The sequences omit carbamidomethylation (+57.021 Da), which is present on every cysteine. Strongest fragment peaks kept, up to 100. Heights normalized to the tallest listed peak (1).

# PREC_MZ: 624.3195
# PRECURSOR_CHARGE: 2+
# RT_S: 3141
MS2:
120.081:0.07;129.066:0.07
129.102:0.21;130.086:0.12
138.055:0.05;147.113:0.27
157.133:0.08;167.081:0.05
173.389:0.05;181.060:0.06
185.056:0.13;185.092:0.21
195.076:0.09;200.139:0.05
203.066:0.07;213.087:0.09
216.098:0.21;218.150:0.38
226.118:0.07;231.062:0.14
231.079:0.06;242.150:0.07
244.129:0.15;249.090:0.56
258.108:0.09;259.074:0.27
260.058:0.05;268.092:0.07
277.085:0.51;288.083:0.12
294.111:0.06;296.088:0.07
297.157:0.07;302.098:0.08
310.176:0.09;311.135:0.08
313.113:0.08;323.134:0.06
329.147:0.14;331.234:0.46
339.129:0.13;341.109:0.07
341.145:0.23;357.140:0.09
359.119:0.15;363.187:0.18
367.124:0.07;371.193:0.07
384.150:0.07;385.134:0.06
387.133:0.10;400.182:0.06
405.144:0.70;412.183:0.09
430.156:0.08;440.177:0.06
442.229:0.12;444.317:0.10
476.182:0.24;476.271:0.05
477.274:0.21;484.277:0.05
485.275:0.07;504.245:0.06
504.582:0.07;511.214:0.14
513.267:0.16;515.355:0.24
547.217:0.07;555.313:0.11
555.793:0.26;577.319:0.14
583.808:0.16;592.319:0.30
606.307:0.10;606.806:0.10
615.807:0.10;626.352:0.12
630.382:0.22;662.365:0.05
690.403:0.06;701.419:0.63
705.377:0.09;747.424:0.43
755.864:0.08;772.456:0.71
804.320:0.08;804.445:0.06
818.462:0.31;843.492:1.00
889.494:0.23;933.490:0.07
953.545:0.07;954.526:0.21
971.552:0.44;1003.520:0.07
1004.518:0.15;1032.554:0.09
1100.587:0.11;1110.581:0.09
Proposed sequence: M[Oxidation]EQAAADAILAK [almost certain, 99%]
Mods: oxidation on M1; Elemental formula: C52H90N14O19S; Error: +1.4 ppm; Bonds covered: 11 of 11; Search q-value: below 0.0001
Peak labels:
  843.492 y(9)
  772.456 y(8)
  405.144 b(3)
  701.419 y(7)
  249.090 a(2)
  277.085 b(2)
  331.234 y(3)
  971.552 y(10)
  218.150 y(2)
  592.319 parent-CH4SO²⁺
  147.113 y(1)
  259.074 b(2)-H2O
  515.355 y(5)
  476.182 b(4)
  341.145 b(3)-CH4SO
  630.382 y(6)
  954.526 y(10)-NH3
  129.102 y(1)-H2O
  477.274 y(10)-H2O²⁺
  329.147 internal-EQA
  130.086 y(1)-NH3
  1100.587 y(11)
  615.807 parent-NH3²⁺
  387.133 b(3)-H2O
  444.317 y(4)
  258.108 internal-EQ
  213.087 b(2)-CH4SO
  412.183 b(4)-CH4SO
  804.320 b(8)
  311.135 internal-EQA-H2O
  371.193 internal-ADAI
  547.217 b(5)
  953.545 y(10)-H2O
  400.182 internal-EQAA
  200.139 y(2)-H2O

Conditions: Sample conditions: organism: human gut microbiota; material: fecal microbes (stool). Digest: trypsin. The peptide ions were fragmented by HCD; the mass spectrometer was Orbitrap Fusion.